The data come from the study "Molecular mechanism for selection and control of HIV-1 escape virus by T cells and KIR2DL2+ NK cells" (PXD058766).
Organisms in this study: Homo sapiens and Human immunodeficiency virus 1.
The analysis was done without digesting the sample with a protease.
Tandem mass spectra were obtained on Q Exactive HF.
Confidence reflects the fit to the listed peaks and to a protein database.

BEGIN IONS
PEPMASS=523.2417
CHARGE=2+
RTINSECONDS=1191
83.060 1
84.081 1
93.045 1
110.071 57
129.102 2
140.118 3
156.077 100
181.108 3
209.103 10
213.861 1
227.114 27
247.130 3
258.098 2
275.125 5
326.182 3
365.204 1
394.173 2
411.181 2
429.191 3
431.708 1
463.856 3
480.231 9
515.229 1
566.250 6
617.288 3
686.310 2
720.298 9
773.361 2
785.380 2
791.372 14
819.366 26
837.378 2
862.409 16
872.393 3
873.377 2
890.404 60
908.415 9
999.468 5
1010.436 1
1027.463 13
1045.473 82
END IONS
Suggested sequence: HARDHCVAH
Probability: 99%
Modified residues: none
Chemical formula: C42H64N18O12S
Precursor error: +1.6 ppm
Matched intensity: 90%
Source protein: Cytochrome b-c1 complex subunit 6, mitochondrial (UQCRH, P07919)
Neutral mass: 1044.469 Da
Order not shown by the fragments: none
Assignments: 110.071 is Imm-H; 156.077 is y1; 181.108 is a2; 209.103 is b2; 227.114 is y2; 326.182 is y3; 365.204 is b3; 411.181 is y4-H2O; 429.191 is y4; 480.231 is b4; 566.250 is y5; 617.288 is b5; 720.298 is b6; 791.372 is a7; 819.366 is b7; 837.378 is y7; 862.409 is a8; 872.393 is b8-H2O; 873.377 is b8-NH3; 890.404 is b8; 908.415 is y8; 1045.473 is parent